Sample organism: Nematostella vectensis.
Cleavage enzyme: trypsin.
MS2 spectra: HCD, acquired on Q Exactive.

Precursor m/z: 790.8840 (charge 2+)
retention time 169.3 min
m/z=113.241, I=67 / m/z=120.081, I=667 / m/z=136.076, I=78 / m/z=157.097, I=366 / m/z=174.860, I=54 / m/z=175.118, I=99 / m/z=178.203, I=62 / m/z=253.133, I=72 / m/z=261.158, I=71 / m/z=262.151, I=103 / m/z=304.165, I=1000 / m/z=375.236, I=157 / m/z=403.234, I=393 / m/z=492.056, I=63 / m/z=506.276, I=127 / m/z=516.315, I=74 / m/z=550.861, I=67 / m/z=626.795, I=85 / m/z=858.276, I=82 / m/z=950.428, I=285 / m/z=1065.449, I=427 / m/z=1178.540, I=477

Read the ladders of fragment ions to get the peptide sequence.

Charge 2+ and m/z 790.8840 put the neutral mass of the precursor at 1579.753 Da.

y-ion series, C-terminus onward, starting at 19.018 (water plus a proton):
y1 175.118: +156.100 = R
y2 262.151: +87.033 = S
y3 375.236: +113.085 = L/I
y4 506.276: +131.040 = M
y? 950.428: +444.152 = a gap (residues unknown)
y? 1065.449: +115.021 = D
y? 1178.540: +113.091 = L/I
MH+ minus the last y ion: 402.22 = a gap (residues unknown)

b series from the N-terminal end, starting value H+ (1.007):
b? 157.097: +156.090 = possibly R, or G + V
b? 304.165: +147.068 = F
b? 403.234: +99.069 = V
b? 516.315: +113.081 = L/I

From these steps alone: <gap 156.090>FVLD<gap 444.152>MLSR. Read L as L or I.

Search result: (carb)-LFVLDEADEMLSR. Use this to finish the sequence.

156.090 = (carb)-L (calculated 156.090)
444.152 = EADE (calculated 444.149)
The peptide's calculated mass is 1579.755 Da.

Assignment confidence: very likely, 90%
Explained peaks: immonium F (120.081); b1+ (157.097); y1+ (175.118); y2+ (262.151); b2+ (304.165); y3+ (375.236); b3+ (403.234); y4+ (506.276); b4+ (516.315); y8+ (950.428); y9+ (1065.449); y10+ (1178.540)